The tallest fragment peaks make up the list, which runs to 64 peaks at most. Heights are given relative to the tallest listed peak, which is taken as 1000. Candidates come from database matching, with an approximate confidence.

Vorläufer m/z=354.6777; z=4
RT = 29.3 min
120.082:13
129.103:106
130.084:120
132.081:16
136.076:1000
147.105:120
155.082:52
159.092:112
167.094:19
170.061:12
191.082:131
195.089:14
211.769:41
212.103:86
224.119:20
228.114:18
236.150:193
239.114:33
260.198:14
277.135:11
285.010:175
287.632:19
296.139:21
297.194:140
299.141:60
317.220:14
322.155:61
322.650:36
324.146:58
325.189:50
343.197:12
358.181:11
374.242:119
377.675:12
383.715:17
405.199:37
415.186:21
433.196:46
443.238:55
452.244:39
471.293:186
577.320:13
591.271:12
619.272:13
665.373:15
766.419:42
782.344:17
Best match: YYWHTGHPGGIK, 99%
Modified residues: none | Molecular formula: C68H90N18O16 | Mass error: +2.4 ppm | Bond coverage: 7 of 11 | Protein: Large ribosomal subunit protein uL13 (rplM, Q57DW1) | Residues: 74-85 | Neutral mass: 1414.682 Da
Annotated peaks: 129.103 -> y1-H2O, 130.084 -> y1-NH3, 136.076 -> Y immonium, 155.082 -> internal PG, 159.092 -> W immonium, 167.094 -> internal GH-CO, 195.089 -> internal GH, 212.103 -> internal PGG, 236.150 -> y5 2+, 239.114 -> internal HT, 260.198 -> y2, 296.139 -> internal HTG, 299.141 -> a2, 317.220 -> y3, 324.146 -> internal WH, 325.189 -> internal PGGI, 374.242 -> y4, 383.715 -> y8 2+, 433.196 -> internal HTGH, 443.238 -> y9-H2O 2+, 452.244 -> y9 2+, 471.293 -> y5, 665.373 -> y7, 766.419 -> y8

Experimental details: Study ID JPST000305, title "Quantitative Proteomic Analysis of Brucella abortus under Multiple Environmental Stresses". The sample material stems from Brucella abortus. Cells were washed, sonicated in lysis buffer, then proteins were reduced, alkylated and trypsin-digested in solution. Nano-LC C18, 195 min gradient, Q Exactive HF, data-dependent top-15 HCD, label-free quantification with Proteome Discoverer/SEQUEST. Experimental condition: strain: 104-M; material: cells. The proteins underwent trypsin digestion.